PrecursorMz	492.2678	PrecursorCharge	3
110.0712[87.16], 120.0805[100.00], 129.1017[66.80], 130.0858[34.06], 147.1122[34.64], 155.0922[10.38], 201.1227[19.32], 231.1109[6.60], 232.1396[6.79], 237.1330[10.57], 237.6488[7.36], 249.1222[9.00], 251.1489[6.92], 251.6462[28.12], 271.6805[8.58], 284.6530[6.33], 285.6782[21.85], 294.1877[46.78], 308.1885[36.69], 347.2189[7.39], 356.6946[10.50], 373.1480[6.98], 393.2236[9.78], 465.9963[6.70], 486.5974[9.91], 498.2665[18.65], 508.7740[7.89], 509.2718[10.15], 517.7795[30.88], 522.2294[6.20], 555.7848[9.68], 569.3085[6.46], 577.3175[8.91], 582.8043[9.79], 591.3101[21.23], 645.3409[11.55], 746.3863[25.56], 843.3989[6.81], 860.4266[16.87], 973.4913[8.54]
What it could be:
  HKVHLNTFGFFK	almost certain, 99%
Molecular formula: C72H103N19O15
Explained intensity: 77%
Protein: Protein GPR107 (GPR107, Q5VW38)
Residues: 52-63
Taxon: Homo sapiens
Interpreted peaks: imm(H) at 110.0712, imm(F) at 120.0805, y1-H2O at 129.1017, y1-NH3 at 130.0858, y1 at 147.1122, TF-H2O internal at 231.1109, VH internal at 237.1330, TF internal at 249.1222, HL internal at 251.1489, b4^2 at 251.6462, b5^2 at 308.1885, b3-H2O at 347.2189, b6-NH3^2 at 356.6946, precursor-NH3^3 at 486.5974, y4 at 498.2665, b9-H2O^2 at 508.7740, b9-NH3^2 at 509.2718, b9^2 at 517.7795, y9^2 at 555.7848, b10-NH3^2 at 582.8043, b10^2 at 591.3101, y5 at 645.3409, y6 at 746.3863, y7-NH3 at 843.3989, y7 at 860.4266

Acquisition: The sample originates from Homo sapiens. Digestion of the proteins employed trypsin. Ion dissociation was performed by HCD.